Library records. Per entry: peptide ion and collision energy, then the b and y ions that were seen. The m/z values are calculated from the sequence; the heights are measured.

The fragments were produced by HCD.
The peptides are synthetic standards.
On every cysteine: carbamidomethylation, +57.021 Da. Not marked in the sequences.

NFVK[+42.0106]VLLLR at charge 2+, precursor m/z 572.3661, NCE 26
[882.614,91] (y7), [856.529,2] (b7)
[783.545,100] (y6), [743.445,5] (b6)
[630.361,8] (b5), [613.440,55] (y5)
[531.293,15] (b4), [515.345,15] (y8 2+)
[514.371,31] (y4), [441.810,34] (y7 2+)
[401.287,22] (y3), [392.276,7] (y6 2+)
[361.187,38] (b3), [288.203,15] (y2)
[262.119,52] (b2), [175.119,10] (y1)

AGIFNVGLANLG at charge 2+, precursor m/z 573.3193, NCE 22
[957.515,100] (b10), [904.489,21] (y9)
[843.472,23] (b9), [772.435,39] (b8)
[757.420,26] (y8), [659.351,14] (b7)
[643.377,23] (y7), [602.330,60] (b6)
[544.309,46] (y6), [503.261,21] (b5)
[389.218,16] (b4), [374.203,30] (y4)
[303.166,14] (y3), [242.150,28] (b3)
[189.123,46] (y2)

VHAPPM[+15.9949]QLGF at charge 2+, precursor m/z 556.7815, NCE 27
[947.477,17] (b9), [890.455,28] (b8)
[876.428,4] (y8), [805.391,9] (y7)
[777.371,94] (b7), [708.339,4] (y6)
[649.313,43] (b6), [502.277,5] (b5)
[474.242,18] (b9 2+), [464.250,5] (y4)
[445.731,26] (b8 2+), [405.224,2] (b4)
[389.189,100] (b7 2+), [336.192,14] (y3)
[325.160,44] (b6 2+), [308.172,16] (b3)
[251.642,6] (b5 2+), [237.135,13] (b2)
[223.108,45] (y2), [166.086,36] (y1)

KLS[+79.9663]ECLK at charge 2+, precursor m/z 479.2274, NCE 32
[811.342,5] (b6), [698.258,10] (b5)
[549.270,24] (y4), [538.227,5] (b4)
[420.228,33] (y3), [260.197,24] (y2)
[242.186,100] (b2), [147.113,67] (y1)

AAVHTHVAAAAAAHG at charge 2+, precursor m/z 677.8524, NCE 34
[1142.607,38] (b13), [1071.569,23] (b12)
[1000.532,17] (b11), [976.496,14] (y11)
[929.495,25] (b10), [875.448,22] (y10)
[858.458,27] (b9), [738.389,17] (y9)
[716.384,17] (b7), [639.321,13] (y8)
[557.281,13] (y12 2+), [536.288,23] (b12 2+)
[500.770,20] (b11 2+), [480.257,20] (b5)
[465.251,21] (b10 2+), [379.209,16] (b4)
[355.172,16] (y4), [284.135,29] (y3)
[213.098,100] (y2)

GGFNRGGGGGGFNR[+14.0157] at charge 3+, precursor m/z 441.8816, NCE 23
[874.391,2] (b11), [817.370,3] (b10)
[792.375,3] (y9), [760.349,7] (b9)
[735.353,3] (y8), [703.327,10] (b8)
[678.332,6] (y7), [646.306,9] (b7)
[633.808,4] (y13 2+), [621.310,7] (y6)
[605.297,62] (y12 2+), [589.284,5] (b6)
[564.289,15] (y5), [532.263,32] (b5)
[531.763,100] (y11 2+), [507.267,17] (y4)
[474.742,11] (y10 2+), [450.246,13] (y3)
[409.189,2] (b10 2+), [396.691,1] (y9 2+)
[380.678,2] (b9 2+), [352.167,2] (b8 2+)
[339.670,2] (y7 2+), [323.656,2] (b7 2+)
[311.159,5] (y6 2+), [303.178,15] (y2)
[282.648,8] (y5 2+), [266.635,1] (b5 2+)
[262.119,3] (b3), [254.137,6] (y4 2+)
[225.627,6] (y3 2+), [189.135,2] (y1)
[115.050,11] (b2)

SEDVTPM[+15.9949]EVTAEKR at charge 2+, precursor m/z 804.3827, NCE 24
[1305.552,2] (b12), [1276.657,2] (y11)
[1177.588,29] (y10), [1076.541,100] (y9)
[1004.424,4] (b9), [905.356,2] (b8)
[832.452,2] (y7), [703.410,5] (y6)
[696.345,28] (y12 2+), [638.832,16] (y11 2+)
[604.341,9] (y5), [589.298,37] (y10 2+)
[538.774,55] (y9 2+), [532.225,35] (b5)
[503.294,3] (y4), [432.257,4] (y3)
[431.177,23] (b4), [332.109,30] (b3)
[303.214,9] (y2), [217.082,6] (b2)
[175.119,5] (y1)

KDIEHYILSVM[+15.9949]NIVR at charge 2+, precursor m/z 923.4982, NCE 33
[1489.783,10] (y12), [1360.741,49] (y11)
[1223.682,87] (y10), [1099.578,10] (b9)
[1060.618,94] (y9), [1012.546,42] (b8)
[947.534,91] (y8), [899.462,58] (b7)
[859.451,12] (y14 2+), [834.450,60] (y7)
[801.937,24] (y13 2+), [786.378,97] (b6)
[747.418,16] (y6), [730.366,7] (b12 2+)
[680.874,24] (y11 2+), [648.350,9] (y5)
[623.315,100] (b5), [501.314,10] (y4)
[486.256,28] (b4), [387.271,7] (y3)
[357.213,22] (b3), [274.187,13] (y2)
[244.129,27] (b2), [175.119,34] (y1)

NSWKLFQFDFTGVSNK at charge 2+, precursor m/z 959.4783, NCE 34
[1530.795,22] (y13), [1402.700,45] (y12)
[1289.616,68] (y11), [1166.563,12] (b9)
[1142.548,29] (y10), [1014.489,46] (y9)
[904.468,8] (b7), [867.421,32] (y8)
[776.409,25] (b6), [765.901,28] (y13 2+)
[752.394,51] (y7), [629.341,75] (b5)
[605.325,57] (y6), [516.257,21] (b4)
[504.278,73] (y5), [447.256,25] (y4)
[388.162,88] (b3), [348.188,100] (y3)
[261.156,48] (y2), [202.082,46] (b2)
[147.113,28] (y1)

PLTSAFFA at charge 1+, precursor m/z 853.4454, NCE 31
[764.398,13] (b7), [643.309,3] (y6)
[617.329,57] (b6), [470.261,79] (b5)
[399.224,40] (b4), [384.192,7] (y3)
[312.192,100] (b3), [237.123,21] (y2)
[211.144,73] (b2)

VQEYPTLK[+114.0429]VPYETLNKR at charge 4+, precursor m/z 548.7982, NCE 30
[1119.616,7] (y9), [1020.547,61] (y8)
[923.495,13] (y7), [918.504,4] (y14 2+)
[836.973,38] (y13 2+), [831.425,5] (b7)
[788.446,11] (y12 2+), [760.431,22] (y6)
[737.922,18] (y11 2+), [681.380,23] (y10 2+)
[631.389,20] (y5), [612.672,10] (y14 3+)
[560.311,34] (y9 2+), [558.318,59] (y13 3+)
[530.341,7] (y4), [520.240,8] (b4)
[510.777,100] (y8 2+), [492.284,6] (y11 3+)
[462.251,7] (y7 2+), [454.589,5] (y10 3+)
[417.257,12] (y3), [380.719,3] (y6 2+)
[357.177,16] (b3), [340.854,3] (y8 3+)
[316.198,9] (y5 2+), [228.134,32] (b2)
[175.119,7] (y1)

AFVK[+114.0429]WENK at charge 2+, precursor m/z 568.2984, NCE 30
[1064.552,4] (y7), [989.484,3] (b7)
[917.484,81] (y6), [818.416,100] (y5)
[746.398,5] (b5), [576.278,59] (y4)
[560.319,8] (b4), [532.780,10] (y7 2+)
[495.246,3] (b7 2+), [459.246,38] (y6 2+)
[409.711,5] (y5 2+), [390.198,12] (y3)
[318.181,9] (b3), [261.156,36] (y2)
[219.113,79] (b2), [147.113,19] (y1)

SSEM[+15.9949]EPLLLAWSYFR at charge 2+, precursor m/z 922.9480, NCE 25
[1541.782,2] (y12), [1394.747,15] (y11)
[1360.645,1] (b12), [1273.613,7] (b11)
[1265.704,100] (y10), [1168.651,6] (y9)
[1087.534,12] (b10), [1055.567,19] (y8)
[1016.497,18] (b9), [942.483,47] (y7)
[903.413,18] (b8), [879.432,1] (y14 2+)
[835.916,4] (y13 2+), [829.399,56] (y6)
[790.329,10] (b7), [771.395,9] (y12 2+)
[758.362,32] (y5), [677.245,2] (b6)
[633.356,6] (y10 2+), [580.192,31] (b5)
[572.283,29] (y4), [485.251,8] (y3)
[451.149,13] (b4), [322.187,6] (y2)
[304.114,5] (b3), [175.119,4] (y1)